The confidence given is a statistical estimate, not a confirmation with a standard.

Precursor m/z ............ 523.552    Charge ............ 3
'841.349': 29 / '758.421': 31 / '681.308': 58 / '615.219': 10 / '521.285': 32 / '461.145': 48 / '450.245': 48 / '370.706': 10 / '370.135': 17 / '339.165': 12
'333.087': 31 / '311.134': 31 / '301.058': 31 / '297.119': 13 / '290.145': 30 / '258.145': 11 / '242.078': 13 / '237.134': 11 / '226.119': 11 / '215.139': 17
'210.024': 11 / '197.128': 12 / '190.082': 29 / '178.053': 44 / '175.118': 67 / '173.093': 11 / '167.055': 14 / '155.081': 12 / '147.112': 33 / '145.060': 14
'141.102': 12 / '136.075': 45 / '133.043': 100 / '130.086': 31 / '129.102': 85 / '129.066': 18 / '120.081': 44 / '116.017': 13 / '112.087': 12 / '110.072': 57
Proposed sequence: [Carbamidomethyl]-DC[Carbamidomethyl]QPGLC[Carbamidomethyl]C[Carbamidomethyl]AFQR (medium) or D[Carbamidomethyl]C[Carbamidomethyl]QPGLC[Carbamidomethyl]C[Carbamidomethyl]AFQR (very low)
Source protein: Dickkopf-related protein 3 (DKK3, Q9UBP4)
Measured neutral mass: 1567.634 Da
Assignments (first sequence): 133.043 -> immonium C(cam), 175.118 -> y1, 681.308 -> y5, 450.245 -> y3, 461.145 -> b3, 120.081 -> immonium F, 521.285 -> y4, 333.087 -> b2, 841.349 -> y6, 145.060 -> a1, 112.087 -> immonium R-NH3, 615.219 -> b5

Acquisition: The biological source of the sample is Homo sapiens. The sample: material: cerebrospinal fluid. The proteins were cleaved with trypsin. Recorded on Q Exactive. Note that fragments of known charge are reported as if singly charged.